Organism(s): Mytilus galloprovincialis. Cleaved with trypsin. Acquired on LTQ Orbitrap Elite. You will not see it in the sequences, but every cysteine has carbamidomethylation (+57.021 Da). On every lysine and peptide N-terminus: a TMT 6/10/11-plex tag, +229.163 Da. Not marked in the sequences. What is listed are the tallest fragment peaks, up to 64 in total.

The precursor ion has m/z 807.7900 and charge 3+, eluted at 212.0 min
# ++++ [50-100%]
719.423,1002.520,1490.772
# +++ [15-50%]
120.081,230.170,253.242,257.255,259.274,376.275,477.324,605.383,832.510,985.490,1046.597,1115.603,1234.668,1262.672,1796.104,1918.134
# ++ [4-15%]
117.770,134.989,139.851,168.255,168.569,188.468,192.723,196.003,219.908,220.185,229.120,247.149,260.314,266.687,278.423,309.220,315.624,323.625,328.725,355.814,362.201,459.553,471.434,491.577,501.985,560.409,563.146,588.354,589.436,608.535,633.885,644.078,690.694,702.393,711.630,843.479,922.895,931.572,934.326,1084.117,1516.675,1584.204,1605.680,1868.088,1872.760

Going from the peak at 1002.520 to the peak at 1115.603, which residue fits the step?
Measured gap 113.083 versus residue mass 113.084: a match to leucine or isoleucine (L/I).

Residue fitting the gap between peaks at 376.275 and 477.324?
The residue mass of threonine (T) is 101.048, which matches the gap of 101.049.

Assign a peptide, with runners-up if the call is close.
RGPEAFDIFLDVLNQTK
Confidence: almost certain, 99%
Other contenders: nothing close

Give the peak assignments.
1490.772,b11
1002.520,b7
719.423,y4
832.510,y5
120.081,immonium F
1234.668,a9
985.490,b7-NH3
1262.672,b9
477.324,y2
376.275,y1
230.170,intact tag
1115.603,b8
605.383,y3
1046.597,y7
702.393,y4-NH3
931.572,y6
588.354,y3-NH3
229.120,int DI
362.201,b5-NH3^2+

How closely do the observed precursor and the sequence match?
Error in ppm: +0.5 (calculated m/z 807.7896).

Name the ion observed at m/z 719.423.
Identity of m/z 719.423: y4 - the last 4 residues (NQTK), charge 1+.

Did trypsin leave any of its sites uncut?
Cleavage was missed after R1, for a total of 1.

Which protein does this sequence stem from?
Blast:Caspase-8 (MGAL_10B094505, A0A8B6F139), residues 64 to 80.